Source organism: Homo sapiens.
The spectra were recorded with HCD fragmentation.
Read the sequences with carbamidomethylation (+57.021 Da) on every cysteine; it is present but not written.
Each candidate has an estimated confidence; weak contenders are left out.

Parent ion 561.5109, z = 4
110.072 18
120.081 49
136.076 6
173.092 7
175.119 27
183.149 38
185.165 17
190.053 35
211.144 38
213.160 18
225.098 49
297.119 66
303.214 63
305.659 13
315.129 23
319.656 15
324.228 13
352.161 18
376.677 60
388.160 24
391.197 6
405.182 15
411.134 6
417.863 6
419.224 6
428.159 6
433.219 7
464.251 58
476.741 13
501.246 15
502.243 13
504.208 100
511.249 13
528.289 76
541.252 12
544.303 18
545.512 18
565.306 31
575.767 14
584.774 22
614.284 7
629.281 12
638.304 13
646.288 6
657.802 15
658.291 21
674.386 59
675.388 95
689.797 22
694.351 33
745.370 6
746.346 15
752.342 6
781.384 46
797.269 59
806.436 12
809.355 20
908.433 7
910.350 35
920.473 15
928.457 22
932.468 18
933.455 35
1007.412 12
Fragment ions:
175.119	y1
303.214	y2
565.306	y4
694.351	y5
781.384	y6
391.197	y6++
928.457	y7
646.288	y10++
689.797	y11++
746.346	y12++
225.098	b2
388.160	b3
501.246	b4
638.304	b5
319.656	b5++
752.342	b6
376.677	b6++
433.219	b7++
476.741	b8++
584.774	b10++
658.291	b11++
614.284	y10-CH4SO++
657.802	y11-CH4SO++
511.249	b9-H2O++
575.767	b10-H2O++
545.512	parent-CH4SO++++
110.072	immonium H
120.081	immonium F
136.076	immonium Y
Proposed peptide: SHYIHNLSSEM[Oxidation]FSEFDKR
Confidence: very strong
Chemical formula: C98H143N27O32S; Calculated monoisotopic mass: 2242.0113 Da; Bond coverage: 14 of 17; Neutral mass: 2242.014 Da; Residues whose order the peaks leave open: S1-H2, S9-E10, F15-D16